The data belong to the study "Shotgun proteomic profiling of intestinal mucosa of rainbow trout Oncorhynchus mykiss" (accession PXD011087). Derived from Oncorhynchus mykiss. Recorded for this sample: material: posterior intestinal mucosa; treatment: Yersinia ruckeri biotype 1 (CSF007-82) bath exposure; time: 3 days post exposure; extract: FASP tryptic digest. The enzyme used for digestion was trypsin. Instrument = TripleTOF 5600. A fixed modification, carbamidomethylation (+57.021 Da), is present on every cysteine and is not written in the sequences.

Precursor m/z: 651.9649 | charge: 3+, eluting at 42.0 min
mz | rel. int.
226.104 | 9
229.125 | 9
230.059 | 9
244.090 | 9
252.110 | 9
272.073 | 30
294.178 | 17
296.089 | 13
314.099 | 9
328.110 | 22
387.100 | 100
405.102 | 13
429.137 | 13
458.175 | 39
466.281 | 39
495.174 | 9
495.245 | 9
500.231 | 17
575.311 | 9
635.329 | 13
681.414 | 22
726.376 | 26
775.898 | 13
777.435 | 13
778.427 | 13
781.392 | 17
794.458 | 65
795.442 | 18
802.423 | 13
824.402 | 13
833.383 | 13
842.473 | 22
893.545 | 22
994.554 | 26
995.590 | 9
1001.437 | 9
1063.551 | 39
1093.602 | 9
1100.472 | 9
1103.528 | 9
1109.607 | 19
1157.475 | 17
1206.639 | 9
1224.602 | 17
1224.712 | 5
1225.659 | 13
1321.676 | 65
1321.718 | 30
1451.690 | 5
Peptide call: ECDVEPDDTVNTIYKR (prob. 90%)
Modifications: only the fixed ones; Chemical formula: C81H128N22O32S; Theoretical neutral mass: 1952.8786 Da; Error: -2.9 ppm; Intensity explained: 42%; Bond coverage: 7 of 15; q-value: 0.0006; Stretches of unproven order: E1-D3, V4-E5, T9-V10, N11-I13, Y14-R16
Annotation:
* 272.073 = b2-H2O
* 387.100 = b3-H2O
* 405.102 = b3
* 466.281 = y3
* 777.435 = y6-NH3
* 794.458 = y6
* 824.402 = y14-NH3^2
* 994.554 = y8
* 1109.607 = y9
* 1224.602 = y10
* 1321.676 = y11